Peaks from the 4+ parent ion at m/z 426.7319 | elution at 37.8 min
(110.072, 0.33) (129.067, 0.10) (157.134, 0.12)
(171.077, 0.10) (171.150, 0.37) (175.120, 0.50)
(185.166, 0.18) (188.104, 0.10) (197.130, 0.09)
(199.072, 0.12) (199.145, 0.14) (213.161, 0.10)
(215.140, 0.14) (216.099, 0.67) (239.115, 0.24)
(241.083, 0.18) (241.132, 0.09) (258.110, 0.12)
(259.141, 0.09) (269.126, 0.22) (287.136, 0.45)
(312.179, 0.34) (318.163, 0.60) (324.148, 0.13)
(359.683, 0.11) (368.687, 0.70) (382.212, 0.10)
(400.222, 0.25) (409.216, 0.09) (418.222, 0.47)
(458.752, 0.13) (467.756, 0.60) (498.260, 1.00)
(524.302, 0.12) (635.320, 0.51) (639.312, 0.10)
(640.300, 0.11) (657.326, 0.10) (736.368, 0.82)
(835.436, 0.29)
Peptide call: NTAIQEIVVTHWHR
P(correct): 0.99
Modified residues: none
Chemical formula: C76H118N24O21
Monoisotopic mass: 1702.8903 Da
Protein match: Endoribonuclease LACTB2 (LACTB2, Q53H82)
Residues: 67-80
Taxon: Homo sapiens
Precursor neutral mass: 1702.898 Da
Order taken from the database: N1-T2, Q5-E6
Explained peaks:
175.120 → y(1)
312.179 → y(2)
498.260 → y(3)
635.320 → y(4)
318.163 → y(4)^2+
736.368 → y(5)
368.687 → y(5)^2+
835.436 → y(6)
418.222 → y(6)^2+
467.756 → y(7)^2+
524.302 → y(8)^2+
216.099 → b(2)
287.136 → b(3)
400.222 → b(4)
657.326 → b(6)
359.683 → y(5)-H2O^2+
409.216 → y(6)-H2O^2+
458.752 → y(7)-H2O^2+
199.072 → b(2)-NH3
269.126 → b(3)-H2O
382.212 → b(4)-H2O
639.312 → b(6)-H2O
640.300 → b(6)-NH3
188.104 → a(2)
259.141 → a(3)
171.150 → VV-CO internal
185.166 → IV-CO internal
199.145 → VV internal
213.161 → IV internal
239.115 → TH internal
258.110 → QE internal
324.148 → HW internal
110.072 → immonium H

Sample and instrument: Origin (species): Homo sapiens. Ion dissociation was performed by HCD.